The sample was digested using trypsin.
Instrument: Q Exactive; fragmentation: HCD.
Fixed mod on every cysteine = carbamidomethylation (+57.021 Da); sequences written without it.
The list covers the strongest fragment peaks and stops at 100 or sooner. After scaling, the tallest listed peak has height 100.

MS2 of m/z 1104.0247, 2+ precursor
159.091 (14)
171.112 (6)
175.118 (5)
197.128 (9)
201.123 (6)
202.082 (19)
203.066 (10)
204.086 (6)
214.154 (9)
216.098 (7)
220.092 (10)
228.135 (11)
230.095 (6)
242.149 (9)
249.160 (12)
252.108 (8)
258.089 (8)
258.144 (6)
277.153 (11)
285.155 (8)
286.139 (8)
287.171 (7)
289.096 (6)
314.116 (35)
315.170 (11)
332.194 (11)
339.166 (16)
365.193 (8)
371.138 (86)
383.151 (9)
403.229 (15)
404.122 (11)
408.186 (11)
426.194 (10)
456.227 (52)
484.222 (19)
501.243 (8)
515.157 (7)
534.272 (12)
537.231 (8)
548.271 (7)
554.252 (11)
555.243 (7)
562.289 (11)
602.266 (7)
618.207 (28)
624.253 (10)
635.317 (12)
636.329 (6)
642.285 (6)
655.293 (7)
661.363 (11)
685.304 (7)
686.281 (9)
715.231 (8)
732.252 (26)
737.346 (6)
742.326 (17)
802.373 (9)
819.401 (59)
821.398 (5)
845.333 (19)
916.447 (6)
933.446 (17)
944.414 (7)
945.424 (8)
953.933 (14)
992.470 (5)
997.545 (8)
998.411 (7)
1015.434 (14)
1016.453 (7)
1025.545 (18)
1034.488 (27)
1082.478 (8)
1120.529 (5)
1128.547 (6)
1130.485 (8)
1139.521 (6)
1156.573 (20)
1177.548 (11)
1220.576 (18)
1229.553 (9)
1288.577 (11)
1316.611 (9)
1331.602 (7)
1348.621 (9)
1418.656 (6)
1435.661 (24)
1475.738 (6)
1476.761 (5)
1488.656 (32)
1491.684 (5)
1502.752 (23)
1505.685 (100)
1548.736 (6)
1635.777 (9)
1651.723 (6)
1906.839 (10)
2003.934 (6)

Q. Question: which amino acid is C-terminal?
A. K, lysine.

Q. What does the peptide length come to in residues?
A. Its length is 20 residues.

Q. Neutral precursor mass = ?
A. (m/z − 1.00728) × 2 = 2206.035 Da.

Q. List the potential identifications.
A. {"QLNSESLSQWTNPSTMANAK": "99%"}

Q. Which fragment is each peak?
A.
m/z 159.091: W immonium
m/z 201.123: y2-NH3+
m/z 214.154: a2+
m/z 242.149: b2+
m/z 286.139: int(PST)
m/z 315.170: y3-NH3+
m/z 332.194: y3+
m/z 339.166: b3-NH3+
m/z 403.229: y4+
m/z 426.194: b4-NH3+
m/z 534.272: y5+
m/z 554.252: b5-H2O+
m/z 555.243: b5-NH3+
m/z 635.317: y6+
m/z 802.373: y8-NH3+
m/z 819.401: y8+
m/z 933.446: y9+
m/z 1034.488: y10+
m/z 1220.576: y11+
m/z 1331.602: y12-NH3+
m/z 1348.621: y12+
m/z 1435.661: y13+
m/z 1548.736: y14+
m/z 1635.777: y15+

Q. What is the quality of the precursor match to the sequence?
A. The calculated value is m/z 1104.0235, and the resulting error is +1.1 ppm.

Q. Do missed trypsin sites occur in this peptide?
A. Count: 0.

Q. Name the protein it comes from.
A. Serpin B5 (SERPINB5, P36952), residues 249 to 268.